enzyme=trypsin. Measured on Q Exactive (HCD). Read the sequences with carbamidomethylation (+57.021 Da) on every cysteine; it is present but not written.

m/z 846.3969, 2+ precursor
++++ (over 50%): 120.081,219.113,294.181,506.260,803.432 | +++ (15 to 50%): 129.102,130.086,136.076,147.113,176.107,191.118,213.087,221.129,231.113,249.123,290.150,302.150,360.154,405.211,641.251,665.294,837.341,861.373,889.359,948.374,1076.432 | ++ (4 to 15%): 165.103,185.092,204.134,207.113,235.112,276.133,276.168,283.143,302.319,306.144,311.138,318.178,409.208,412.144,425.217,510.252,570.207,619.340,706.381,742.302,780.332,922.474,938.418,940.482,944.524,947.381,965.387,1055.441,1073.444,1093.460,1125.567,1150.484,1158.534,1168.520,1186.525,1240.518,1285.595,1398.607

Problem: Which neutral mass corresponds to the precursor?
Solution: By the relation M = (m/z − 1.00728) × 2, M is 1690.779 Da.

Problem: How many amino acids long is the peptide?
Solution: 15 residues.

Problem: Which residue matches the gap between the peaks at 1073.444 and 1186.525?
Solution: The gap amounts to 113.081; the matching residue is leucine or isoleucine (L/I) at residue mass 113.084.

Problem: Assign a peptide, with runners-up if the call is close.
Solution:
1. FTASCGQHPSLPDFK (high, 99%)

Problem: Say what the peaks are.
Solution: 120.081 -> F immonium | 129.102 -> y1-H2O | 130.086 -> y1-NH3 | 147.113 -> y1 | 185.092 -> int. PS | 213.087 -> int. PD | 221.129 -> a2 | 231.113 -> b2-H2O | 249.123 -> b2 | 276.168 -> y2-H2O | 294.181 -> y2 | 302.150 -> b3-H2O | 360.154 -> int. PDF | 409.208 -> y3 | 506.260 -> y4 | 510.252 -> int. PSLPD | 619.340 -> y5 | 706.381 -> y6 | 803.432 -> y7 | 889.359 -> b8 | 922.474 -> y8-H2O | 940.482 -> y8 | 1055.441 -> b10-H2O | 1073.444 -> b10 | 1125.567 -> y10 | 1158.534 -> a11 | 1168.520 -> b11-H2O | 1186.525 -> b11 | 1285.595 -> y11 | 1398.607 -> b13

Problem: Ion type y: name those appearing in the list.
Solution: y1, y2, y3, y4, y5, y6, y7, y8, y10 and y11.

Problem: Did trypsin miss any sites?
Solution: No missed cleavages.

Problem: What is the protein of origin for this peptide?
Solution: Mucin-2 (Fcgbpl1, E9PVG8), residues 474 to 488.

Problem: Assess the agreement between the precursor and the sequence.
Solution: By calculation the m/z is 846.3959, which means an error of +1.1 ppm.